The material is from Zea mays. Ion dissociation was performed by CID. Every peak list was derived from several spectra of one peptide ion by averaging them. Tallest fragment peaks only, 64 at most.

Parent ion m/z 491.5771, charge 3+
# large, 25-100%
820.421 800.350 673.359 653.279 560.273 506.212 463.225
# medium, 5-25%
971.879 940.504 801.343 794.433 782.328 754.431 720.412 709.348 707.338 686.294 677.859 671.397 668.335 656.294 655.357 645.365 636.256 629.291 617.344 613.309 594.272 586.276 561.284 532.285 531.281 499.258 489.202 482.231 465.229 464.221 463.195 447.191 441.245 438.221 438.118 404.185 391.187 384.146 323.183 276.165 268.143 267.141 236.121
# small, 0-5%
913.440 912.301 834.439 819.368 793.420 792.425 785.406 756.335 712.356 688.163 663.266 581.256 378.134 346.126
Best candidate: LPHDPIFFDDTR [very strong, 99%]
Share of listed intensity explained: 70%
Peaks accounted for: 276.165 y2, 391.187 y3, 447.191 int PHDP, 463.225 b4, 464.221 b4 M+1, 506.212 y4, 532.285 a5, 560.273 b5, 561.284 b5 M+1, 636.256 y5-NH3, 645.365 a6, 653.279 y5, 655.357 b6-H2O, 673.359 b6, 707.338 int PHDPIF, 782.328 y6-H2O, 792.425 a7, 793.420 a7 M+1, 800.350 y6, 801.343 y6 M+1, 820.421 b7, 913.440 y7